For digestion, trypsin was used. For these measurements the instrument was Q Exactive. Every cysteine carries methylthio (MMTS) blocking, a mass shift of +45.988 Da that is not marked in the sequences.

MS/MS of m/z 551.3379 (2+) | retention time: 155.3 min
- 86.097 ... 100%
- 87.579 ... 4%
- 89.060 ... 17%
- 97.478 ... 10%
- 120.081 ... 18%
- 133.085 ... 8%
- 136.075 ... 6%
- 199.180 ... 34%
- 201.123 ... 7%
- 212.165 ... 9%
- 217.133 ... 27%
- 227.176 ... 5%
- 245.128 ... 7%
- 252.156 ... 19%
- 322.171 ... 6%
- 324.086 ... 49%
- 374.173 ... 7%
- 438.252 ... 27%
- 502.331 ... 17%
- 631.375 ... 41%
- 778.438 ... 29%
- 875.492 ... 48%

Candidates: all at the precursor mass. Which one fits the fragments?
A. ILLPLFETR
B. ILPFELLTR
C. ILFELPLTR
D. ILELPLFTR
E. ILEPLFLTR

B

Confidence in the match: 0.99
Annotated peaks: [(86.097, "imm. L/I"), (120.081, "imm. F"), (199.180, "a(2)"), (217.133, "int. PF-28"), (227.176, "b(2)"), (245.128, "int. PF"), (438.252, "y(7)^2"), (502.331, "y(4)"), (631.375, "y(5)"), (778.438, "y(6)"), (875.492, "y(7)")]